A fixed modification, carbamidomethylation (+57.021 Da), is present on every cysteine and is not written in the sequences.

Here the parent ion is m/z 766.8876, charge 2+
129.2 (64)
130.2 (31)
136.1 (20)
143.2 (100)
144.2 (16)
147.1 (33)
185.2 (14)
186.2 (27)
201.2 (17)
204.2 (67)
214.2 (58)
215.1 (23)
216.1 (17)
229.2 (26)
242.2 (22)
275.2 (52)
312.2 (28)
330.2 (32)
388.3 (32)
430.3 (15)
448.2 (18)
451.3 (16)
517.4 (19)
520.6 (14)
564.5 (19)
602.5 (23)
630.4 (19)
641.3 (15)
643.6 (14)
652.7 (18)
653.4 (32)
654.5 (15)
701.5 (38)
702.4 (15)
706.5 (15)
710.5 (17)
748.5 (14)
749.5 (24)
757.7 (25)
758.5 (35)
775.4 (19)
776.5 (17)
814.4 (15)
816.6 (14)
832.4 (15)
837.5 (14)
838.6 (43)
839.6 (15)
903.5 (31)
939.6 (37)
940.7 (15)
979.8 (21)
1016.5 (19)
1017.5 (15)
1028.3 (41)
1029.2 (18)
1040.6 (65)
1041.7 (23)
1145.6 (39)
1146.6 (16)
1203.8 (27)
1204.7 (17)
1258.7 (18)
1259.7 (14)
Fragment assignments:
147.1 → y1 +K
204.2 → y2 +G
275.2 → y3 +A
388.3 → y4 +L
517.4 → y5 +E
630.4 → y6 +L
701.5 → y7 +A
838.6 → y8 +H
939.6 → y9 +T
1040.6 → y10 +T
1203.8 → y11 +Y
602.5 → y11^2
229.2 → b3 +GGN
330.2 → b4 +T
832.4 → b8
903.5 → b9 +A
1016.5 → b10 +L
1145.6 → b11 +E
1258.7 → b12 +L
129.2 → y1-H2O
186.2 → y2-H2O
312.2 → b4-H2O
814.4 → b8-H2O
201.2 → a3
136.1 → Imm-Y
702.4 → y7 isotope
839.6 → y8 isotope
940.7 → y9 isotope
1017.5 → b10 isotope
1041.7 → y10 isotope
1146.6 → b11 isotope
1204.7 → y11 isotope
1259.7 → b12 isotope
ID: GGNTYTTHALELAGK (very strong)
Modified residues: none; Calculated mass: 1531.7631 Da; Precursor error: -1.6 ppm; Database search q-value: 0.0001; Taxon: Exaiptasia diaphana; Measured neutral mass: 1531.761 Da; Stretches of unproven order: G1-N3

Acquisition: The material is from Exaiptasia diaphana. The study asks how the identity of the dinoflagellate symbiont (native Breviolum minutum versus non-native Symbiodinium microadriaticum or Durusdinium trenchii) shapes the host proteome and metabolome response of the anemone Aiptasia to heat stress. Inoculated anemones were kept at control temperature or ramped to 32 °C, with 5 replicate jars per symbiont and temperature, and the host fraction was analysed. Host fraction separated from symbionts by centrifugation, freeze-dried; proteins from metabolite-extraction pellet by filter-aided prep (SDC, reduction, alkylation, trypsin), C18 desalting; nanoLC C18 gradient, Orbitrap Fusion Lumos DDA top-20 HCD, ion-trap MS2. Conditions of this sample: material: host tissue fraction (symbionts removed). Proteolysis was carried out with trypsin. The spectra come from Orbitrap Fusion Lumos, and fragmentation was by HCD. Low-resolution MS/MS; allow 0.5 m/z on fragment masses.